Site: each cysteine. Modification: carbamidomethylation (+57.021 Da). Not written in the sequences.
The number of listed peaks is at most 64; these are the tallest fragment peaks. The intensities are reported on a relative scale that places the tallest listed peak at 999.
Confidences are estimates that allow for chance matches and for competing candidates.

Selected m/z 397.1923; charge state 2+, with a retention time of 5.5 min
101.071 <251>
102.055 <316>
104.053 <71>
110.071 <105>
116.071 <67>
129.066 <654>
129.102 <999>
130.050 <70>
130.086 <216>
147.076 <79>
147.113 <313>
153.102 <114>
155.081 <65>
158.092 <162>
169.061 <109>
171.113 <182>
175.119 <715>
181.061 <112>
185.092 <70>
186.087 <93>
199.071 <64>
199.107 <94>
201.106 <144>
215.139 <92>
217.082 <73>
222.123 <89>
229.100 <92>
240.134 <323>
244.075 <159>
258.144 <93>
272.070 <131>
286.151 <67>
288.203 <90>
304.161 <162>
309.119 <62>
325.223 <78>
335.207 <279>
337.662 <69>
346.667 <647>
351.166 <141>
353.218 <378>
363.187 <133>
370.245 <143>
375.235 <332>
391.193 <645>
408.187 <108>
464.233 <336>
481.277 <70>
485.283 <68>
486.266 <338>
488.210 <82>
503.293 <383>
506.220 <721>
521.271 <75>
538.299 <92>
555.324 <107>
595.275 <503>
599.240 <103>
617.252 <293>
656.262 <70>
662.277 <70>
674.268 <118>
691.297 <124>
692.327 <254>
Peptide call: TPMTSQ[Deamidated]K (98%)
Formula: C32H56N8O13S
Precursor error: +1.6 ppm
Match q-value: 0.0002
Protein match: Hydroxyacyl-coenzyme A dehydrogenase, mitochondrial (HADH, Q16836)
Protein's organism: Homo sapiens
Peak assignments: 129.102 [y1-18], 346.667 [y6^2], 595.275 [y5], 464.233 [y4], 147.113 [y1], 692.327 [y6], 130.086 [y1-17], 171.113 [a2], 363.187 [y3], 199.107 [b2], 258.144 [y2-18], 104.053 [imm. M], 337.662 [y6-18^2]

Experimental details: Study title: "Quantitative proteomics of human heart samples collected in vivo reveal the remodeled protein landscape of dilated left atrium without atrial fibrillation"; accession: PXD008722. Sample organism: Homo sapiens. Experimental condition: material: right atrium biopsy; clinical group: mitral valve regurgitation; fraction: 5. Digestion was done with trypsin. Fragmentation: HCD; instrument: Q Exactive.